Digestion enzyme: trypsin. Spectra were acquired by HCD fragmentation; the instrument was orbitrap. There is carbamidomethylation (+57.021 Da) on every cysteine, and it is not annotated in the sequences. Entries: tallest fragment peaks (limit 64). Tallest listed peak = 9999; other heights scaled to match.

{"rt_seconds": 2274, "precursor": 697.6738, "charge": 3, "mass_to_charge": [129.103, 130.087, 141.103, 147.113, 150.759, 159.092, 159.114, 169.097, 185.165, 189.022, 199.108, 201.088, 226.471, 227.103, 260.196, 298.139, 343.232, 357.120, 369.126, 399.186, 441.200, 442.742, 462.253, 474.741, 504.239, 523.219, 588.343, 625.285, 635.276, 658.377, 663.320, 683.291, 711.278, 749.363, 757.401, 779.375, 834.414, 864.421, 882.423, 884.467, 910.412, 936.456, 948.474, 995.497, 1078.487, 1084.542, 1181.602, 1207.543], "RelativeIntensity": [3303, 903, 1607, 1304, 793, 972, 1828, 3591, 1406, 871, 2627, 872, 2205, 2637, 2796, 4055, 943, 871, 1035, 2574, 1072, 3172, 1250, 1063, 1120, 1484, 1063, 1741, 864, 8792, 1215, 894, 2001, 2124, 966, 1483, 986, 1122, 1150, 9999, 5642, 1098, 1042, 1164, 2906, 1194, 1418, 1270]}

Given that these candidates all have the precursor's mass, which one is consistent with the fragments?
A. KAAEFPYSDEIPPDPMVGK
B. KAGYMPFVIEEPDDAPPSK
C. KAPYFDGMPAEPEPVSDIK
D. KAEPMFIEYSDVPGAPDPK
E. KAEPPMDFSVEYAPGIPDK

C, which is KAPYFDGMPAEPEPVSDIK. Matches among the b and y ions: 1 for A, 1 for B, 13 for C, 1 for D and 1 for E.

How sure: firm
Peaks accounted for: 884.467 [y8]; 658.377 [y6]; 910.412 [b8]; 298.139 [int(PAE)]; 169.097 [int(AP)]; 129.103 [y1-H2O]; 442.742 [y8^2]; 1078.487 [b10]; 260.196 [y2]; 227.103 [int(EP)]; 199.108 [int(EP-CO)]; 399.186 [int(PVSD)]; 711.278 [int(PYFDGM)]; 625.285 [int(PEPVSD)]; 141.103 [int(AP-CO)]; 523.219 [int(PYFD)]; 779.375 [b7]; 1181.602 [y11]; 147.113 [y1]; 1207.543 [b11]; 462.253 [y4]; 1084.542 [y10]; 995.497 [y9-H2O]; 882.423 [a8]; 504.239 [b9^2]; 130.087 [y1-NH3]; 201.088 [int(AE)]